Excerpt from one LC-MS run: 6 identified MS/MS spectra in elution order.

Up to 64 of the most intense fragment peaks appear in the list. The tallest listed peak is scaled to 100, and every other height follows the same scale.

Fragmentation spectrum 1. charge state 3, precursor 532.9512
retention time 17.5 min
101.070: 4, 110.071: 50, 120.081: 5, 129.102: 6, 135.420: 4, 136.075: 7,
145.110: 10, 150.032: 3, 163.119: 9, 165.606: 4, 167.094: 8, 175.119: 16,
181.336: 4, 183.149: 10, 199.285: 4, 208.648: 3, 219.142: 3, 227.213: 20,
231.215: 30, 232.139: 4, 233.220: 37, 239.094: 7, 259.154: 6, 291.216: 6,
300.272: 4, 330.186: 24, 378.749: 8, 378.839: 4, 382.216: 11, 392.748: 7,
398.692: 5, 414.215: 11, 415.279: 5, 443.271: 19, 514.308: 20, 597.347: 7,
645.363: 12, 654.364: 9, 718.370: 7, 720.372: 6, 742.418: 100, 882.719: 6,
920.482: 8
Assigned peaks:
175.119: y1 +R
645.363: y7
742.418: y8 +P
259.154: b2 +[iTRAQ4plex]-GG
330.186: b3 +A
443.271: b4 +I
514.308: b5 +A
718.370: b7 +M[Oxidation]G
597.347: b6-CH4SO
654.364: b7-CH4SO
415.279: a4
110.071: H immonium
145.110: whole tag
Call: [iTRAQ4plex]-GGAIAM[Oxidation]GHPLGATGAR (prob. 99%)
Molecular formula: C64[13C]3H113N22[15N]O20S
Calculated monoisotopic mass: 1595.8324 Da
Cleavages seen: 8 of 15
Precursor neutral mass: 1595.832 Da
Specificity: one end was not made by the enzyme

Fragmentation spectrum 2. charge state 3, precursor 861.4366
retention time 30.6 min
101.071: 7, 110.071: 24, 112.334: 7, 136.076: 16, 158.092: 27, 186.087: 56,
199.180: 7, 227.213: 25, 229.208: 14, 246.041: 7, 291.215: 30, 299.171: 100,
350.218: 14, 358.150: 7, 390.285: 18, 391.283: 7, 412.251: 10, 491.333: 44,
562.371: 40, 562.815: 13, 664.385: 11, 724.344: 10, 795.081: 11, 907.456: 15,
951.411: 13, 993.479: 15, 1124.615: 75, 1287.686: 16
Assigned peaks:
291.215: y1 +K[iTRAQ4plex]
390.285: y2 +V
491.333: y3 +T
562.371: y4 +A
350.218: y5++ +H
1124.615: y9
562.815: y9++
1287.686: y10 +Y
907.456: y15++
186.087: b2 +NA
299.171: b3 +I
412.251: b4 +I
993.479: b9
158.092: a2
358.150: WGN internal
101.071: Q immonium
110.071: H immonium
136.076: Y immonium
Call: NAIIWGNHSSSQYPDVNHATVK[iTRAQ4plex] (prob. 99%)
Molecular formula: C111[13C]3H172N33[15N]O35
Calculated monoisotopic mass: 2581.2795 Da
Cleavages seen: 12 of 21
Precursor neutral mass: 2581.288 Da

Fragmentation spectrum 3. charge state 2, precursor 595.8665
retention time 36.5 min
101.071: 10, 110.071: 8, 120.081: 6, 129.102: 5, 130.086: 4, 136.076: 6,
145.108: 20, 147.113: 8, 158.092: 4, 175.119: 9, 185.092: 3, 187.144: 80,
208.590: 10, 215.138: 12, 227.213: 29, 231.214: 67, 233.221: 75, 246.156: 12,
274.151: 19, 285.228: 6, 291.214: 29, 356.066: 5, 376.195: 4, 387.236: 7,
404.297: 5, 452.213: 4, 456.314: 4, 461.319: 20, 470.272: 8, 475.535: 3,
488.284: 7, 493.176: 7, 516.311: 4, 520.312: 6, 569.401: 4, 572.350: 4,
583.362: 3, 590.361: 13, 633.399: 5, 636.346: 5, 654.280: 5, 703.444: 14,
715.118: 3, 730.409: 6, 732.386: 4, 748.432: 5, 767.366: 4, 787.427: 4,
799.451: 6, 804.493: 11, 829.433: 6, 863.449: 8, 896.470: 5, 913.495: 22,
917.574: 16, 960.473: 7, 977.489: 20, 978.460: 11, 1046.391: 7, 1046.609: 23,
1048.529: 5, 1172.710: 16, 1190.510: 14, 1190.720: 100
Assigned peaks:
291.214: y1 +K[iTRAQ4plex]
404.297: y2 +I
461.319: y3 +G
590.361: y4 +E
703.444: y5 +L
804.493: y6 +T
917.574: y7 +L
274.151: b1 +[iTRAQ4plex]-E
387.236: b2 +L
488.284: b3 +T
730.409: b5 +LE
787.427: b6 +G
572.350: y4-H2O
470.272: b3-H2O
246.156: a1
1190.720: precursor
145.108: whole tag
Call: [iTRAQ4plex]-ELTLEGIK[iTRAQ4plex] (prob. 98%)
Molecular formula: C48[13C]6H95N11[15N]2O16
Calculated monoisotopic mass: 1189.7162 Da
Cleavages seen: 7 of 7
Precursor neutral mass: 1189.718 Da
Specificity: one end was not made by the enzyme

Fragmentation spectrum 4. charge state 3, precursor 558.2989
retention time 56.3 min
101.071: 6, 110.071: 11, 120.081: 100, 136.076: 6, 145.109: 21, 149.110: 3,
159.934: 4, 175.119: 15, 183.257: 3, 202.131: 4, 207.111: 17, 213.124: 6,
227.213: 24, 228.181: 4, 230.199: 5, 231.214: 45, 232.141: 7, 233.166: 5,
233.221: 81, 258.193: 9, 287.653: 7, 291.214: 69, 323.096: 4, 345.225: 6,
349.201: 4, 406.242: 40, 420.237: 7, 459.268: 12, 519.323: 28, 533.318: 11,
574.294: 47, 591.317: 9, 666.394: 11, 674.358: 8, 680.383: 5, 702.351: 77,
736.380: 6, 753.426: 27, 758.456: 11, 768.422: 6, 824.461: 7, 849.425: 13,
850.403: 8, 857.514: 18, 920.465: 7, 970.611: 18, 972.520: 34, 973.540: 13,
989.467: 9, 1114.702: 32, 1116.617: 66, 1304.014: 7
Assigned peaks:
291.214: y1 +K[iTRAQ4plex]
406.242: y2 +D
519.323: y3 +I
666.394: y4 +F
753.426: y5 +S
824.461: y6 +A
232.141: b1 +[iTRAQ4plex]-S
345.225: b2 +L
459.268: b3 +N
574.294: b4 +N[Deamidated]
702.351: b5 +Q
849.425: b6 +F
920.465: b7 +A
674.358: a5
101.071: Q immonium
120.081: F immonium
145.109: whole tag
Call: [iTRAQ4plex]-SLNN[Deamidated]QFASFIDK[iTRAQ4plex] (prob. 98%)
Molecular formula: C70[13C]6H117N17[15N]2O23
Calculated monoisotopic mass: 1671.8712 Da
Cleavages seen: 11 of 11
Source protein: Keratin, type II cytoskeletal 1 (KRT1, P04264)
Precursor neutral mass: 1671.875 Da

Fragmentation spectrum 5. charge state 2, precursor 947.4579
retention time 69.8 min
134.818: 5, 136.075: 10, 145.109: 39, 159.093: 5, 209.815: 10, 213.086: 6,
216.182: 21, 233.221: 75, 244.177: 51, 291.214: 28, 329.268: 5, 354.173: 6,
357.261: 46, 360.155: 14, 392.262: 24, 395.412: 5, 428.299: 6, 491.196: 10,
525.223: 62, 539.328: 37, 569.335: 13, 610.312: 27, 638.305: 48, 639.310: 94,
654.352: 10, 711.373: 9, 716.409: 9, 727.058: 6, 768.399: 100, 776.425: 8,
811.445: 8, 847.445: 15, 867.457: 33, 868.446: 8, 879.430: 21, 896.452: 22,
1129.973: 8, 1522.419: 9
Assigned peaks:
291.214: y1 +K[iTRAQ4plex]
392.262: y2 +T
539.328: y3 +F
654.352: y4 +D
711.373: y5 +G
768.399: y6 +G
896.452: y7 +Q
244.177: b1 +[iTRAQ4plex]-V
357.261: b2 +I
569.335: b4 +PD
716.409: b5 +F
847.445: b6 +M
879.430: y7-NH3
216.182: a1
329.268: a2
213.086: PD internal
360.155: PDF internal
491.196: PDFM internal
145.109: whole tag
Call: [iTRAQ4plex]-VIPDFMC[Methylthio]QGGDFTK[iTRAQ4plex] isolated at M+2 (prob. 99%)
Molecular formula: C78[13C]6H130N18[15N]2O23S3
Calculated monoisotopic mass: 1890.8922 Da
Cleavages seen: 12 of 13
Source protein: Peptidyl-prolyl cis-trans isomerase (TRITD_6Bv1G023750, A0A9R1B7B5)
Precursor neutral mass: 1892.901 Da (M+2 peak)

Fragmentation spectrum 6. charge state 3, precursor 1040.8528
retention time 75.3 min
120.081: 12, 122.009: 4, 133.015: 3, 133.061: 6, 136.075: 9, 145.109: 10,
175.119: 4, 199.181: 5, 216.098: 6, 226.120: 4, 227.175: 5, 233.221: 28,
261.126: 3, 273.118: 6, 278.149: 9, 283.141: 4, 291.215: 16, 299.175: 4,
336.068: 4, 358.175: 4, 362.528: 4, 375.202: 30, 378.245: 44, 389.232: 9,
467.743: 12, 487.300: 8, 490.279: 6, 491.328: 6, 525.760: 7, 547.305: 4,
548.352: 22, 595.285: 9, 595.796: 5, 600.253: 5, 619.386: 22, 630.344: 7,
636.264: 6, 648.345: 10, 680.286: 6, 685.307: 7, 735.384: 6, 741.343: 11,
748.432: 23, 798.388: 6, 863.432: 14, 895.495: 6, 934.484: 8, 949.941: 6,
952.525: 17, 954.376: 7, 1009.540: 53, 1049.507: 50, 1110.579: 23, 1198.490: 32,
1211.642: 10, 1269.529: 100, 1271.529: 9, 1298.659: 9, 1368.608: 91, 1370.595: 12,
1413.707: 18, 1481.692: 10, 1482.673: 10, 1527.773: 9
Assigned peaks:
291.215: y1 +K[iTRAQ4plex]
378.245: y2 +S
491.328: y3 +I
548.352: y4 +G
619.386: y5 +A
748.432: y6 +E
895.495: y7 +F
952.525: y8 +G
1009.540: y9 +G
1110.579: y10 +T
1211.642: y11 +T
1298.659: y12 +S
1413.707: y13 +D
389.232: b2 +[iTRAQ4plex]-MI
490.279: b3 +T
547.305: b4 +G
648.345: b5 +T
735.384: b6 +S
863.432: b7 +Q
934.484: b8 +A
1049.507: b9 +D
1198.490: b10 +C[Methylthio]
1269.529: b11 +A
1368.608: b12 +V
1481.692: b13 +L
630.344: b5-H2O
199.181: LI-CO internal
216.098: SQ internal
227.175: LI internal
336.068: ADC[Methylthio] internal
120.081: F immonium
145.109: whole tag
Call: [iTRAQ4plex]-MITGTSQADC[Methylthio]AVLIIDSTTGGFEAGISK[iTRAQ4plex] (prob. 99%)
Molecular formula: C127[13C]6H222N32[15N]2O45S3
Calculated monoisotopic mass: 3119.5432 Da
Cleavages seen: 25 of 27
Precursor neutral mass: 3119.537 Da
Specificity: one end was not made by the enzyme

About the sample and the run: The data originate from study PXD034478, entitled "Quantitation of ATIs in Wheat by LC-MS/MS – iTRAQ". Species in the dataset: Triticum aestivum and Triticum turgidum subsp. durum. Amylase/trypsin inhibitors (ATIs) were silenced in common wheat (Bobwhite, by RNAi) and durum wheat (Svevo, by CRISPR-Cas9 editing), and controls and silenced lines were compared by several LC-MS/MS quantitation approaches. In this iTRAQ dataset each durum or common wheat repetition combined the control cultivar (two channels) and one silenced line (two channels) in a 4-plex, fractionated into 12 high-pH fractions. Digestion of the proteins employed trypsin. Acquisition instrument: Q Exactive HF.